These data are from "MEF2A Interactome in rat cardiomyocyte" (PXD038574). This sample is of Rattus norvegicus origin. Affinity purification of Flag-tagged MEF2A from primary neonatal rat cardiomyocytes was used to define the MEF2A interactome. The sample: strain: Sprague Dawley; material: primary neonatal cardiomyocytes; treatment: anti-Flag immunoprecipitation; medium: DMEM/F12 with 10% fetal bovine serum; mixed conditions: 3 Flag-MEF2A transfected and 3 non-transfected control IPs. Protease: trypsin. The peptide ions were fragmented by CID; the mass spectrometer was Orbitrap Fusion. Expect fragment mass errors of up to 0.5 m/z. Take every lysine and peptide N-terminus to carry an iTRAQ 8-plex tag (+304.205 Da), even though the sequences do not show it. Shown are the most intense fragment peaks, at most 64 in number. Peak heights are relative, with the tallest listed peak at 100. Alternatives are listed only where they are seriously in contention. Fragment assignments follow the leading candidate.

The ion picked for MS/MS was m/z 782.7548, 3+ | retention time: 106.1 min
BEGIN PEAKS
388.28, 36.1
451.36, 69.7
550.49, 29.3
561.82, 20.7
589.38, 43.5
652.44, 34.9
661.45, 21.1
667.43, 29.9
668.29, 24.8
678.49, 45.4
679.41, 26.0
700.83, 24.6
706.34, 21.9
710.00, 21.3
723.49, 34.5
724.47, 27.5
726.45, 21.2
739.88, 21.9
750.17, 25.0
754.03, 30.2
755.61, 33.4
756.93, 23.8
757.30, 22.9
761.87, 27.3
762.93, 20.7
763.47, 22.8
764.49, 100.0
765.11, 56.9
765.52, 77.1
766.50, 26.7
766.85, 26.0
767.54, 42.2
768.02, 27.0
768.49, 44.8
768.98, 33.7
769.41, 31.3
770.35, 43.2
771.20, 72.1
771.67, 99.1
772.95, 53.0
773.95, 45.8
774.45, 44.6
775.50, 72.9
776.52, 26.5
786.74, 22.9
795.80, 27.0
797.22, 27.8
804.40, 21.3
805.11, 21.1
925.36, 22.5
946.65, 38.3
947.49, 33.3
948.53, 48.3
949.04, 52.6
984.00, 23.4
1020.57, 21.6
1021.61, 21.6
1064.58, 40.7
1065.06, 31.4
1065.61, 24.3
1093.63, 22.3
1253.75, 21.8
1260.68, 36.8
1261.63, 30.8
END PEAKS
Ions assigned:
y1: 451.36
y2: 550.49
b9-H2O++: 561.82
y3-NH3: 661.45
y3: 678.49
y3 isotope: 679.41
b11++: 700.83
y12++: 761.87
y4: 775.50
y4 isotope: 776.52
b13++: 786.74
y6: 946.65
y7: 1093.63
b10: 1253.75
Proposed peptide: FGDLSSASAIM(+15.99)GNPQVK (prob. 99%)
Monoisotopic mass: 2345.2511 Da
Intensity explained: 21%
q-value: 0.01
Protein: Hemoglobin subunit beta-2 (P11517)
Position in protein: 46-62
Taxon: Rattus norvegicus
Order not fixed by the main ion series: F1-S5, S6-I10, G12-N13